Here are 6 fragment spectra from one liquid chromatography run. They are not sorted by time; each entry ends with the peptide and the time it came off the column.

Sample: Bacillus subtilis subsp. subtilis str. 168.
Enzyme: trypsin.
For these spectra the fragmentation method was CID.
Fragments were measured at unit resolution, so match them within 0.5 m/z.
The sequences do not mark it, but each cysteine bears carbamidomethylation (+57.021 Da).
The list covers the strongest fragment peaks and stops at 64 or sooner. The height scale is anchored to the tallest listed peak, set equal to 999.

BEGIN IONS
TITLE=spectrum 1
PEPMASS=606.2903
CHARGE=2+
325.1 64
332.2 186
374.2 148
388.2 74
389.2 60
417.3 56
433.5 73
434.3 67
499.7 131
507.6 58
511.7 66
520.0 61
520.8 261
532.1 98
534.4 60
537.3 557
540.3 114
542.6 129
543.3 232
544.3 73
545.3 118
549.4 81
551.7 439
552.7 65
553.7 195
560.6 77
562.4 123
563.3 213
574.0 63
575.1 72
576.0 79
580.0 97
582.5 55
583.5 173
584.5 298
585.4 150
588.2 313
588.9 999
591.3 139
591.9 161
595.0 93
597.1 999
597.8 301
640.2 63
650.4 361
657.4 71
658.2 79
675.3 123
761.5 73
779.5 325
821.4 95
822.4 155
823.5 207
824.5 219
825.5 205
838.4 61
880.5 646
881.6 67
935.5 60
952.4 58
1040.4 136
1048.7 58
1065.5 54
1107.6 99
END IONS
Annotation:
374.2 y3 +NLK
537.3 y4 +Y
650.4 y5 +I
779.5 y6 +E
880.5 y7 +T
1040.4 y8 +C
520.8 y8^2
549.4 y9^2 +G
332.2 b3 +NGC
675.3 b6 +TEI
838.4 b7 +Y
952.4 b8 +N
1065.5 b9 +L
761.5 y6-H2O
657.4 b6-H2O
658.2 b6-NH3
821.4 b7-NH3
935.5 b8-NH3
597.1 precursor-H2O^2
881.6 y7 13C
Best candidate: NGCTEIYNLK
Estimated confidence: near certain
Recorded at 48.1 min

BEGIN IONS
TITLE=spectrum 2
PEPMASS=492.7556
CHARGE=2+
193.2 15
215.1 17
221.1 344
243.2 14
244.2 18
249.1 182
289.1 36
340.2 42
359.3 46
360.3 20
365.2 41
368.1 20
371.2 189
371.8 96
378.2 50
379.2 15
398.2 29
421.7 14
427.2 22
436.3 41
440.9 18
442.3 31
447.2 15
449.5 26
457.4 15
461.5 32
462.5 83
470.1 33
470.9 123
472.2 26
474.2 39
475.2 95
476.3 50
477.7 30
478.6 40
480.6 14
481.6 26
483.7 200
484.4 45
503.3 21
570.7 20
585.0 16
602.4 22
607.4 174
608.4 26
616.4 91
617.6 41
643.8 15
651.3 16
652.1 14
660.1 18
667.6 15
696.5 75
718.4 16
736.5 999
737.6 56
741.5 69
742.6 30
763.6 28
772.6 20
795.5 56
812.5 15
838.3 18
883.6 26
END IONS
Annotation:
365.2 y3 +FAK
607.4 y5 +LE
736.5 y6 +E
442.3 y7^2 +F
249.1 b2 +TF
378.2 b3 +E
602.4 b5-H2O
221.1 a2
483.7 precursor-H2O^2
379.2 b3 13C
608.4 y5 13C
737.6 y6 13C
Best candidate: TFELEFAK
Estimated confidence: near certain
Recorded at 83.4 min

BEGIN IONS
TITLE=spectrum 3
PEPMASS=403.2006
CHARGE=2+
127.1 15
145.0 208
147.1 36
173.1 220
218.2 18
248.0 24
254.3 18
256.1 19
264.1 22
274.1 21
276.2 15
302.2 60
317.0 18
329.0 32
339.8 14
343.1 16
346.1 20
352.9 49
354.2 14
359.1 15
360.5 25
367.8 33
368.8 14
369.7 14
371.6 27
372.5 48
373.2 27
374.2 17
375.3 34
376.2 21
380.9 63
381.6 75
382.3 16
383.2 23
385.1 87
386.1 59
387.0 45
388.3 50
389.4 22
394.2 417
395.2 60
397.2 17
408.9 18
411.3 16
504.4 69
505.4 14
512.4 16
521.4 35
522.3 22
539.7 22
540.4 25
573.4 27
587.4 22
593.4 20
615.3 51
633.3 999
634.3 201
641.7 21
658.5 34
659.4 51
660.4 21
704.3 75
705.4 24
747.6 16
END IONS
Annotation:
147.1 y1 +K
276.2 y2 +E
375.3 y3 +V
504.4 y4 +E
633.3 y5 +E
704.3 y6 +A
173.1 b2 +TA
302.2 b3 +E
659.4 b6 +EVE
615.3 y5-H2O
145.0 a2
274.1 a3
394.2 precursor-H2O^2
505.4 y4 13C
634.3 y5 13C
660.4 b6 13C
705.4 y6 13C
Best candidate: TAEEVEK
Estimated confidence: near certain
Recorded at 10.2 min

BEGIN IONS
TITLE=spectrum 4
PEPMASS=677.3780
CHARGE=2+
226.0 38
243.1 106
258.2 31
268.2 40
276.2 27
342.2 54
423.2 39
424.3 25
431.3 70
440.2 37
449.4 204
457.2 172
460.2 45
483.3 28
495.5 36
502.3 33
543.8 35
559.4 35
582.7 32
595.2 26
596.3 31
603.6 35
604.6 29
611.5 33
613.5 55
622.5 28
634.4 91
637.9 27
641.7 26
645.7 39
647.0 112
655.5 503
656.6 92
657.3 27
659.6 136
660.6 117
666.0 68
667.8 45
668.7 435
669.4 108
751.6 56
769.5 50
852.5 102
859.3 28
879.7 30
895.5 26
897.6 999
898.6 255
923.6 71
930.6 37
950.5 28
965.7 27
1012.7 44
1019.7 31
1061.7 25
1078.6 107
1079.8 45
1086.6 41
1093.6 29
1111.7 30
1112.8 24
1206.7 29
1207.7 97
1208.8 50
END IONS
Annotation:
276.2 y2 +EK
460.2 y4 +AL
897.6 y8
449.4 y8^2
1012.7 y9 +D
1111.7 y10 +V
243.1 b2 +NQ
342.2 b3 +V
457.2 b4 +D
1078.6 b10
1207.7 b11 +E
258.2 y2-H2O
1093.6 y10-H2O
440.2 b4-NH3
668.7 precursor-H2O^2
898.6 y8 13C
1079.8 b10 13C
1112.8 y10 13C
1208.8 b11 13C
Best candidate: NQVDPRLAALEK
Estimated confidence: near certain
Recorded at 54.0 min

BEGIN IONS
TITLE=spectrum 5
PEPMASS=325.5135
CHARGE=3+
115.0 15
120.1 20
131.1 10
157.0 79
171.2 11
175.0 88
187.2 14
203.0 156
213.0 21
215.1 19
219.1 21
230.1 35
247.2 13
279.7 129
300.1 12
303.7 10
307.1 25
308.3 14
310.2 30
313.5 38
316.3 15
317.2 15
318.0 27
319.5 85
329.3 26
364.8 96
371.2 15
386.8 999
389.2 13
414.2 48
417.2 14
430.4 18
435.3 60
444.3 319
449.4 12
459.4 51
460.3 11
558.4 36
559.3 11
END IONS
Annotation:
459.4 y4
230.1 y4^2
558.4 y5 +V
279.7 y5^2
329.3 y6^2 +V
386.8 y7^2 +D
444.3 y8^2 +D
203.0 b2 +SD
318.0 b3 +D
435.3 y8-H2O^2
175.0 a2
319.5 precursor-H2O^3
460.3 y4 13C
559.3 y5 13C
Best candidate: SDDVVGRVK
Estimated confidence: near certain
Recorded at 19.5 min

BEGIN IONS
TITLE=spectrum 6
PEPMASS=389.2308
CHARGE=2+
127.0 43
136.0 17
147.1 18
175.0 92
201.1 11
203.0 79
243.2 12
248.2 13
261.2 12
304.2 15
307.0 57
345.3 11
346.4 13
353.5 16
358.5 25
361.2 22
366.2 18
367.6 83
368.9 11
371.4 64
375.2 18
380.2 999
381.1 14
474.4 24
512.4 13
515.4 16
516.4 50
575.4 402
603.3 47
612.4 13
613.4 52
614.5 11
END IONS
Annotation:
361.2 y3 +LTK
474.4 y4 +L
575.4 y5 +T
203.0 b2 +AM
613.4 b6-H2O
175.0 a2
603.3 a6
380.2 precursor-H2O^2
614.5 b6-H2O 13C
Best candidate: AMTLLTK
Estimated confidence: near certain
Recorded at 45.2 min